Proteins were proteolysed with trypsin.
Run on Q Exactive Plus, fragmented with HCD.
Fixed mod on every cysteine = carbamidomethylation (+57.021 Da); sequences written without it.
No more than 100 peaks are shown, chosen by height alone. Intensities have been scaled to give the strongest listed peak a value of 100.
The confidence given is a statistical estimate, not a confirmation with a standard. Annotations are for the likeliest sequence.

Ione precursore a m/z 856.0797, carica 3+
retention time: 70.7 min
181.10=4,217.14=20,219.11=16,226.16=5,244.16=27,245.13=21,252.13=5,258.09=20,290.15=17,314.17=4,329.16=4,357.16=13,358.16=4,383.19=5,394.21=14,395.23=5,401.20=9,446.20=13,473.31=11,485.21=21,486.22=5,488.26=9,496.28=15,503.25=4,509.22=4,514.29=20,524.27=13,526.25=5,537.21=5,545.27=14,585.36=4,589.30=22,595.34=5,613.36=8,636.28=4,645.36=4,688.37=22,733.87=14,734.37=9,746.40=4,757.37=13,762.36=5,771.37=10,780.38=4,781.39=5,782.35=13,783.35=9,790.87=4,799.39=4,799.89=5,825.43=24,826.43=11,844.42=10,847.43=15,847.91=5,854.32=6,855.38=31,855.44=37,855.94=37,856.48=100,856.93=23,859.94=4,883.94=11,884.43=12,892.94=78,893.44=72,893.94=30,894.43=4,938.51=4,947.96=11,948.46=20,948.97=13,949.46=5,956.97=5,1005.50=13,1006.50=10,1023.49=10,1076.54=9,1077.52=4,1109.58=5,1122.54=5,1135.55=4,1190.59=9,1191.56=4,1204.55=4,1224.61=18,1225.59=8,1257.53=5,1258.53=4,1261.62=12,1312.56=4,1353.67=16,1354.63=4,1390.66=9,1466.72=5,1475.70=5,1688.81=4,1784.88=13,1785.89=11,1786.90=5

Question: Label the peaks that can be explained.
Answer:
* 892.94 = y17(2+)
* 893.44 = y17(2+) isotope
* 893.94 = y17(2+) 2nd isotope
* 244.16 = y2
* 485.21 = internal PCVQ
* 948.46 = y18-NH3(2+)
* 948.97 = y18-NH3(2+) isotope
* 524.27 = internal PPTVE
* 1784.88 = y17
* 782.35 = b7
* 1005.50 = y9
* 357.16 = internal PCV
* 1261.62 = y12
* 947.96 = y18-H2O(2+)
* 883.94 = y17-H2O(2+)
* 1785.89 = y17 isotope
* 473.31 = y4
* 844.42 = y16(2+)
* 1006.50 = y9 isotope
* 1076.54 = y10
* 783.35 = b7 isotope
* 1390.66 = y13
* 401.20 = internal TVEA
* 1190.59 = y11
* 949.46 = y18-NH3(2+) 2nd isotope
* 226.16 = y2-H2O
* 395.23 = internal PPTV
* 1786.90 = y17 2nd isotope
* 956.97 = y18(2+)
* 537.21 = b5-H2O
* 486.22 = internal PCVQ isotope
* 746.40 = y7
* 636.28 = b6-H2O
* 645.36 = y6
* 358.16 = internal PCV isotope

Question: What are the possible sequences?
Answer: EPAPCVQPPTVEANAMQTGDKTPK
How sure: almost certain
Competing matches: n/a

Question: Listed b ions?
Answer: b7.

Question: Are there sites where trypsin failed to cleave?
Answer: 1 missed: after K21.

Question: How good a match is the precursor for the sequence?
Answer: Error -1.2 ppm vs. calculated m/z 856.0807.